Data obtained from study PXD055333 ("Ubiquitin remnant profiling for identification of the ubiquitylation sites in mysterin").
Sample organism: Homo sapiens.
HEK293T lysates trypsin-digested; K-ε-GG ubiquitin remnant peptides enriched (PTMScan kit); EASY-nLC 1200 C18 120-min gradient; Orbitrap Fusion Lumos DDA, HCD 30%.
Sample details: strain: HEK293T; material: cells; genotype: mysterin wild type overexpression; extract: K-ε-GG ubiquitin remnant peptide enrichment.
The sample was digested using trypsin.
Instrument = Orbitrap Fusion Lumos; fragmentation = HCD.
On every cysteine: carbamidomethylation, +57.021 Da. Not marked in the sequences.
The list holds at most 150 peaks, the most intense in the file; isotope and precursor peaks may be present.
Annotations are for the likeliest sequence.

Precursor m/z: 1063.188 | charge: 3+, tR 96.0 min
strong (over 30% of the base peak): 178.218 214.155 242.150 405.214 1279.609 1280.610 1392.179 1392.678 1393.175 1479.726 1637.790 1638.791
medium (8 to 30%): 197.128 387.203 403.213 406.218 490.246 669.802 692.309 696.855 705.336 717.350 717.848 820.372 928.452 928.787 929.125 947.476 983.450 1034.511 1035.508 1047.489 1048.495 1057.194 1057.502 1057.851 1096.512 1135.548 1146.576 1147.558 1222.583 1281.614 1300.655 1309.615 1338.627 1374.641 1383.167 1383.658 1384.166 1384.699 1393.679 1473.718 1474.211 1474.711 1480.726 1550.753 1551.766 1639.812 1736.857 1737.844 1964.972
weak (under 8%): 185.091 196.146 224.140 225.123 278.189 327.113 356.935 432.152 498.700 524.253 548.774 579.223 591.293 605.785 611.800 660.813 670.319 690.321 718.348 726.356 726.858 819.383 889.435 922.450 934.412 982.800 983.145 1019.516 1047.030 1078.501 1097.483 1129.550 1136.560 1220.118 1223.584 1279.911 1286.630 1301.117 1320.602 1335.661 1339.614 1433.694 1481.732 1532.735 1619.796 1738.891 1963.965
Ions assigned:
y3 403.213
y4 490.246
y5 591.293
y6 705.336
y7 947.476
y8 1034.511
y9 1135.548
y10 1222.583
y10++ 611.800
y11 1279.609
y12++ 696.855
y13 1479.726
y16 1736.857
y18 1963.965
y22++ 1220.118
y25++ 1392.179
y25+++ 928.452
y26++ 1473.718
b2 242.150
b3 405.214
b8 983.450
b9 1096.512
b11 1338.627
b13 1550.753
b14 1637.790
y25-H2O++ 1383.167
y25-NH3++ 1383.658
b2-H2O 224.140
b2-NH3 225.123
b3-H2O 387.203
b9-H2O 1078.501
b11-H2O 1320.602
b12-H2O 1433.694
b13-H2O 1532.735
b14-H2O 1619.796
a2 214.155
prec-H2O+++ 1057.194
prec-NH3+++ 1057.502
PS internal 185.091
PSCSF internal 579.223
PSCSFI internal 692.309
b3 13C 406.218
y25+++ 13C 928.787
y25+++ 13C2 929.125
y8 13C 1035.508
y9 13C 1136.560
y10 13C 1223.584
y11 13C 1280.610
y11 13C2 1281.614
y25-NH3++ 13C 1384.166
y25++ 13C 1392.678
y25++ 13C2 1393.175
y25++ 13C3 1393.679
y26++ 13C 1474.211
y26++ 13C2 1474.711
y13 13C 1480.726
y13 13C2 1481.732
b13 13C 1551.766
b14 13C 1638.791
y18 13C 1964.972
Best candidate: QLYPSCSFIQNLVSASLGSTSK(gg)NTSPMR
Match confidence: very strong
Modified residues: a diglycine remnant of ubiquitin on K22 | Theoretical neutral mass: 3186.5438 Da | Share of listed intensity explained: 74% | Bonds covered: 21 of 27 | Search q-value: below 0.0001 | Source protein: Baculoviral IAP repeat-containing protein 2 (BIRC2, Q13490) | Protein positions: 105-132 | Precursor neutral mass: 3186.542 Da | Order not fixed by the main ion series: Q1-L2, P4-C6, S7-F8, P26-R28